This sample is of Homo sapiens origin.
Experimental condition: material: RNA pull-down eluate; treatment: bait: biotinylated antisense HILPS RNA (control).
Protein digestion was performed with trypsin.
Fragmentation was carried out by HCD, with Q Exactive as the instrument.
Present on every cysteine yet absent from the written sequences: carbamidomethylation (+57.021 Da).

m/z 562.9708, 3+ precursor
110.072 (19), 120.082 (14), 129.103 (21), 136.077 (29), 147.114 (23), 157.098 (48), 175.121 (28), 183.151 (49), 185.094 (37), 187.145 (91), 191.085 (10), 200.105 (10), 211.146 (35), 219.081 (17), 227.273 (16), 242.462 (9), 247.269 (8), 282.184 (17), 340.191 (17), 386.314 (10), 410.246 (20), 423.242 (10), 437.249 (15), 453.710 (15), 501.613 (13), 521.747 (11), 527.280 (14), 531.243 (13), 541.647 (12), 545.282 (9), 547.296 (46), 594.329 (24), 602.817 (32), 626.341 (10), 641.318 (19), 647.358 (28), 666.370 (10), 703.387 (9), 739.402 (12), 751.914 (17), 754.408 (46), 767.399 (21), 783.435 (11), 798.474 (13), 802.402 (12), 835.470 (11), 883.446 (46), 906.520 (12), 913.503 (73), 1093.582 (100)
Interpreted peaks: [(175.121, "y1 +R"), (641.318, "y5"), (754.408, "y6 +L"), (883.446, "y7 +E"), (1093.582, "y9 +PL"), (547.296, "y9^2"), (703.387, "y12^2 +LAQ"), (751.914, "y13^2 +P"), (501.613, "y13^3"), (185.094, "b2 +PS"), (594.329, "b6"), (602.817, "y10-NH3^2"), (157.098, "a2"), (282.184, "internal PLA"), (340.191, "internal PLE"), (410.246, "internal PLAQ"), (110.072, "Imm-H")]
Leading candidate: PSPLAQPLELNQHSR (very high, 99%)
Molecular formula: C73H119N23O23; Precursor error: +3.3 ppm; Explained intensity: 45%; Bonds covered: 7 of 14; Taxon: Homo sapiens; Neutral mass: 1685.891 Da; Specificity: one end was not made by the enzyme; Order taken from the database: P1-S2, L4-Q6, P7-L8, N11-S14